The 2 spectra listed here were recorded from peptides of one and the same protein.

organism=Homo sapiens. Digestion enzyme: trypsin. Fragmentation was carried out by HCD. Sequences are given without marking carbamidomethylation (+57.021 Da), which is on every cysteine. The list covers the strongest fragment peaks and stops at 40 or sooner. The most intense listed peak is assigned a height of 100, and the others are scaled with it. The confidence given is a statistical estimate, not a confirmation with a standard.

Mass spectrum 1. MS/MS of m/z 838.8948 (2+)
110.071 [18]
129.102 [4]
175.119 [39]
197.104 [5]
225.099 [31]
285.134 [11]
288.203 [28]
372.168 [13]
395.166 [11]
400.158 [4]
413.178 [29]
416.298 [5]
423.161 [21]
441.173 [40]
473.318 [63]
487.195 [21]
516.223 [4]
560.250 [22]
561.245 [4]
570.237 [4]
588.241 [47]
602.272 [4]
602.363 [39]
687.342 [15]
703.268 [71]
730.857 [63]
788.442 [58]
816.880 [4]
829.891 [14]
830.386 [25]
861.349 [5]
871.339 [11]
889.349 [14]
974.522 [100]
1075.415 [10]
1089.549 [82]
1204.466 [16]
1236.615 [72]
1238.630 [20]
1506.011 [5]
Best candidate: TDSHFDWWEGKLR [secure]
Fragment matches:
m/z 974.522: y7
m/z 1089.549: y8
m/z 1236.615: y9
m/z 703.268: b6
m/z 473.318: y4
m/z 730.857: y11(2+)
m/z 788.442: y6
m/z 588.241: b5
m/z 441.173: b4
m/z 602.363: y5
m/z 175.119: y1
m/z 225.099: internal-SH
m/z 413.178: a4
m/z 288.203: y2
m/z 830.386: precursor-17(2+)
m/z 560.250: a5
m/z 487.195: internal-DSHF
m/z 423.161: b4-18
m/z 110.071: H immonium
m/z 1204.466: b9
m/z 687.342: y10(2+)
m/z 829.891: precursor-18(2+)
m/z 889.349: b7
m/z 372.168: internal-SHF
m/z 285.134: internal-HF
m/z 871.339: b7-18
m/z 861.349: a7
m/z 197.104: internal-SH-28
m/z 416.298: y3

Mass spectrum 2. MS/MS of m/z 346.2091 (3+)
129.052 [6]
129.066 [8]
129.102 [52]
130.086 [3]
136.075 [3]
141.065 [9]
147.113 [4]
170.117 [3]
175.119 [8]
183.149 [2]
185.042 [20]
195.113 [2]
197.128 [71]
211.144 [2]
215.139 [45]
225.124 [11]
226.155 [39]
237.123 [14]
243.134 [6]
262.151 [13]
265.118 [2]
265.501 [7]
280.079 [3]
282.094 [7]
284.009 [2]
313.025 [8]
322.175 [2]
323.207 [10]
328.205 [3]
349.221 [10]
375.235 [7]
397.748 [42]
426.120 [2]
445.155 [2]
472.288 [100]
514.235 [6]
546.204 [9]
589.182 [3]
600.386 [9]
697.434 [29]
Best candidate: ELPPKPLSR [secure]
Fragment matches:
m/z 472.288: y4
m/z 215.139: a2
m/z 397.748: y7(2+)
m/z 226.155: internal-PK
m/z 697.434: y6
m/z 262.151: y2
m/z 225.124: b2-18
m/z 323.207: internal-PPK
m/z 349.221: y6(2+)
m/z 600.386: y5
m/z 175.119: y1
m/z 265.501: y7(3+)
m/z 375.235: y3
m/z 243.134: b2
m/z 211.144: internal-LP
m/z 195.113: internal-PP
m/z 322.175: b3-18
m/z 183.149: internal-LP-28

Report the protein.
SH3 domain-containing YSC84-like protein 1 (SH3YL1, Q96HL8).

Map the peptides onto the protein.
ELPPKPLSR (237-245), TDSHFDWWEGKLR (316-328).

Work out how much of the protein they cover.
Covered residues: 22/342 (6%).